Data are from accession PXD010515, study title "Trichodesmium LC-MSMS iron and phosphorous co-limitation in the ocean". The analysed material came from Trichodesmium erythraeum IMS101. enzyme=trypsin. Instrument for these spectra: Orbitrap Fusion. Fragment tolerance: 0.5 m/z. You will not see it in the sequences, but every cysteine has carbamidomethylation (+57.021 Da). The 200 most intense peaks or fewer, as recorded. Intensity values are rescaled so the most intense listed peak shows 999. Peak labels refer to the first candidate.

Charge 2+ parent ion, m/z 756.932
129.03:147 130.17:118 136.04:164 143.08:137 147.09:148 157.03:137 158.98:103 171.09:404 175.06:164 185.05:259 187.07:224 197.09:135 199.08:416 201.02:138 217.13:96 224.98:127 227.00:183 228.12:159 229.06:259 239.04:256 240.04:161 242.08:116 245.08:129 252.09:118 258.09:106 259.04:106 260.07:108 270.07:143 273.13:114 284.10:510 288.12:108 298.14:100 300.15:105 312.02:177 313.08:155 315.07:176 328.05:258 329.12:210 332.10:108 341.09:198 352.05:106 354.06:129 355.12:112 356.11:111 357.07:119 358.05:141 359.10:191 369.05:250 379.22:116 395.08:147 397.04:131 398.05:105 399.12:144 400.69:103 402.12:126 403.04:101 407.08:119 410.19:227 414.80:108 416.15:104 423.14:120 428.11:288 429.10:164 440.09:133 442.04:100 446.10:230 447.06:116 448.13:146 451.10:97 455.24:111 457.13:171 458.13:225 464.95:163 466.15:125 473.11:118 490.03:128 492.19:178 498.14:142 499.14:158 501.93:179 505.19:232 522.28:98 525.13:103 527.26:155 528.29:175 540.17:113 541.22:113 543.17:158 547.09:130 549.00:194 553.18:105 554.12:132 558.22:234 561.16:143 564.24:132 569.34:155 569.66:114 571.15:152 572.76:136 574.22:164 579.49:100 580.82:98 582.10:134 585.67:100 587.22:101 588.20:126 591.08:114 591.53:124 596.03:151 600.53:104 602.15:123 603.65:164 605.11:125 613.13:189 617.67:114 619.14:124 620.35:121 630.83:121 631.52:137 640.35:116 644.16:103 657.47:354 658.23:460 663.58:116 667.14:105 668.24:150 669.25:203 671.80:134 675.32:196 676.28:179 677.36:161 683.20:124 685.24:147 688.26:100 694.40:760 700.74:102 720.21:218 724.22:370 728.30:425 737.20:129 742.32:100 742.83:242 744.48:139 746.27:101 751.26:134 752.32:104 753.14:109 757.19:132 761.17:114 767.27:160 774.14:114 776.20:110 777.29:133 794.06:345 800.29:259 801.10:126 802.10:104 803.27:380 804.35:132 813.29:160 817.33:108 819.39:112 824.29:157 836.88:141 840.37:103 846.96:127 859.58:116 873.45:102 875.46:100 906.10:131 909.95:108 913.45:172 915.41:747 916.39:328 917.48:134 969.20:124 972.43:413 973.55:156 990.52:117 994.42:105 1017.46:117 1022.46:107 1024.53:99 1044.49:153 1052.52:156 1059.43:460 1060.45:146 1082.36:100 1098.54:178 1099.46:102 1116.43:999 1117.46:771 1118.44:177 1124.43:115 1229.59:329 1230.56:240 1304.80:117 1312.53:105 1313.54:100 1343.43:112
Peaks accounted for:
143.08 → a2
157.03 → y1-H2O
171.09 → b2
175.06 → y1
270.07 → y2-H2O
284.10 → b3
288.12 → y2
379.22 → b4-H2O
541.22 → b6
640.35 → y6-H2O
658.23 → y6
915.41 → y8
916.39 → y8 iso1
972.43 → y9
973.55 → y9 iso1
1059.43 → y10
1060.45 → y10 iso1
1116.43 → y11
1117.46 → y11 iso1
1229.59 → y12
1230.56 → y12 iso1
Plausible peptides:
  VAIIGSGPCGLSILR	confident
Modified residues: only the fixed ones
Monoisotopic mass: 1511.8494 Da
Share of listed intensity explained: 20%
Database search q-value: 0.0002
From protein: Trimethylamine monooxygenase (Tery_0516, Q118V5)
Residues: 4-18
Organism: Trichodesmium erythraeum
Residues whose order the peaks leave open: V1-A2, P8-C9, G10-I13